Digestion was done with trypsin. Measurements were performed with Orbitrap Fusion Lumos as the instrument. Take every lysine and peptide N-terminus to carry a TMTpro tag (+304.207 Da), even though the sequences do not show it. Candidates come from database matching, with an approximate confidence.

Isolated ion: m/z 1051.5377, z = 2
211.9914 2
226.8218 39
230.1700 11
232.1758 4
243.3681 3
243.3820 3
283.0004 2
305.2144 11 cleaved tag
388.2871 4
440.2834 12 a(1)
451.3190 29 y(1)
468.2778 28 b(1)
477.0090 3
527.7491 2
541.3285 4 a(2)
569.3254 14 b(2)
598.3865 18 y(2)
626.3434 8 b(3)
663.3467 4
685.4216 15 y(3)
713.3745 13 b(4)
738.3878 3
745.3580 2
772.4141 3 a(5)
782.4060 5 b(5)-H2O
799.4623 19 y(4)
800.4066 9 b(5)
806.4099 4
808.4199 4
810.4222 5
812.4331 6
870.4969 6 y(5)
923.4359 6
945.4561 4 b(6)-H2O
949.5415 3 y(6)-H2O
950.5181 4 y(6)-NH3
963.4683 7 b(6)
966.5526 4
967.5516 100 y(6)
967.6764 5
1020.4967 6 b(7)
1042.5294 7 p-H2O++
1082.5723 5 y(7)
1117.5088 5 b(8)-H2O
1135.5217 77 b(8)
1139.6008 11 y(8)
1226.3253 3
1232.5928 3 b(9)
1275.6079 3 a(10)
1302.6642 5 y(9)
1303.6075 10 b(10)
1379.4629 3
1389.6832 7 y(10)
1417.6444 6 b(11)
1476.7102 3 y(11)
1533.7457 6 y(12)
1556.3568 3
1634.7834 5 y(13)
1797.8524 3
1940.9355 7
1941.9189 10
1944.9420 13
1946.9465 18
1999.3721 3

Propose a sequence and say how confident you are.
YTGSSYGDPANSFK (0.99)

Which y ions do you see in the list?
y1, y2, y3, y4, y5, y6, y7, y8, y9, y10, y11, y12 and y13.